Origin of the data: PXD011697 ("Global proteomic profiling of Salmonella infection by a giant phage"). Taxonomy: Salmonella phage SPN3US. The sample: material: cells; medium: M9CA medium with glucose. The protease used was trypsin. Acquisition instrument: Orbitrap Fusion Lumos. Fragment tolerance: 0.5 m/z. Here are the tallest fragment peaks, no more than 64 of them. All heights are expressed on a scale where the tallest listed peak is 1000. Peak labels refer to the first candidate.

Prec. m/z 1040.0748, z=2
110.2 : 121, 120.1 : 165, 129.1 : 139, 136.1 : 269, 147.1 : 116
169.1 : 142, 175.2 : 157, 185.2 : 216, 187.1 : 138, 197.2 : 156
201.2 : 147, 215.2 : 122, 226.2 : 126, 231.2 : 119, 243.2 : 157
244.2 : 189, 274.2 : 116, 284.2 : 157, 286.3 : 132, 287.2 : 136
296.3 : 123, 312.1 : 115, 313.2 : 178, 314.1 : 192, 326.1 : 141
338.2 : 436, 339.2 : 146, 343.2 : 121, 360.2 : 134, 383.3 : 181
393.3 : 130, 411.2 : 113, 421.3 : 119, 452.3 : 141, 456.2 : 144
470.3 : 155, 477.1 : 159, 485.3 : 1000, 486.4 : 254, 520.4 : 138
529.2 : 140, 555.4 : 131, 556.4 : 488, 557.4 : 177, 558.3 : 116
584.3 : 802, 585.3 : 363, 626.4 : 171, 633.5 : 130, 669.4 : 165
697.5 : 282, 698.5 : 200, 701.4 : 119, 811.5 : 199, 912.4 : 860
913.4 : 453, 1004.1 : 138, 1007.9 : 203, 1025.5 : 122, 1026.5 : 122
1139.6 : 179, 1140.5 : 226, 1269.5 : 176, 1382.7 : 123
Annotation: 129.1 (y1-H2O), 147.1 (y1), 226.2 (y2-H2O), 244.2 (y2), 338.2 (b3-NH3), 383.3 (y3-NH3), 669.4 (y6-NH3), 811.5 (b7), 912.4 (y8), 913.4 (y8 isotope), 1025.5 (y9), 1139.6 (y10)
Likeliest peptide: QLLMVLLENIPEQSARPK
Chance of being right: 90%
Mods: none
Chemical formula: C92H159N25O27S
Mass error: -10.0 ppm
Bond coverage: 6 of 17
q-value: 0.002